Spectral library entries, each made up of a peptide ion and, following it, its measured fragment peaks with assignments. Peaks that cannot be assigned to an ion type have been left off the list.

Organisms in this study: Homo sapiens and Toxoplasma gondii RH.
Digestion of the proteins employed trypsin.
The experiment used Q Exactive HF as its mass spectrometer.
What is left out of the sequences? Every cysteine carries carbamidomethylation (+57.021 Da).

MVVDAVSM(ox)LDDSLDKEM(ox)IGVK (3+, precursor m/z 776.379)
129.103	10	y1-H2O
147.113	8	y1
203.122	52	a2
231.116	25	b2
303.204	8	y3
416.288	7	y4
568.295	15	y10++
683.329	32	y12++
802.434	75	y7-H2O
804.382	32	y14-H2O++
820.450	25	y7
824.908	100	y15-CH4SO++
856.907	19	y15++
918.470	25	y8-NH3
935.488	63	y8
941.967	19	y17++
1250.620	70	y11
1301.659	65	y12-CH4SO
1365.661	74	y12
P(correct): 99%